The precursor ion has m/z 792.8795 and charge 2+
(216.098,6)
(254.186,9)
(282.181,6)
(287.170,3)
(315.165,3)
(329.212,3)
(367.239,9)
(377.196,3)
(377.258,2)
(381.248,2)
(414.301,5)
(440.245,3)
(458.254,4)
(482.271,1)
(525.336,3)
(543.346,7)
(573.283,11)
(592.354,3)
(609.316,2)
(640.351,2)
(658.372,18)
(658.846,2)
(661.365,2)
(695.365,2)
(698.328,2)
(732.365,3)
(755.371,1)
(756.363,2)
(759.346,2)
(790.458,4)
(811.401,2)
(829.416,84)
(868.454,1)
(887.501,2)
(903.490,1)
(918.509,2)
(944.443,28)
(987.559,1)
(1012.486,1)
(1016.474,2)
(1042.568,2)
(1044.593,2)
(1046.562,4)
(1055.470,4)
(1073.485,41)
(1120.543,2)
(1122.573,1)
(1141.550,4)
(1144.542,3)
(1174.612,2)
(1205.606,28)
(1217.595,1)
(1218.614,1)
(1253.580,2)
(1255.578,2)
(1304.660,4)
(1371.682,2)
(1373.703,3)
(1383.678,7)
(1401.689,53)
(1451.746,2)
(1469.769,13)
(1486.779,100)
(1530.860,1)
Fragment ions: 282.181 = b3-H3PO4, 367.239 = y3, 377.196 = internal-K[+4.0251]ED, 414.301 = b4-H3PO4, 482.271 = y4, 543.346 = b5-H3PO4, 658.372 = b6-H3PO4, 732.365 = y6, 811.401 = y7-H2O, 829.416 = y7, 944.443 = y8, 1055.470 = y9-H2O, 1073.485 = y9, 1120.543 = b10-H3PO4, 1205.606 = y10, 1304.660 = y11, 1373.703 = y12-H3PO4
Proposed sequence: LS[+79.9663]VK[+4.0251]EDPSYDSVR[+6.0201] (confidence 99%)
PTMs: phosphorylation on S2, a SILAC label on K4 and a heavy SILAC label on R13 | Monoisotopic mass: 1583.7478 Da | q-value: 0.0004 | From protein: Friend leukemia integration 1 transcription factor (FLI1, Q01543) | Measured neutral mass: 1583.744 Da

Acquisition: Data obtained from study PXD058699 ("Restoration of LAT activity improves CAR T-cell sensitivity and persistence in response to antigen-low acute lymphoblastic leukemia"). Material from Homo sapiens was analysed. Digestion: trypsin. The measurements were made on Q Exactive HF-X. Multiply charged fragments may be listed at their singly charged m/z, since the data were charge-deconvoluted.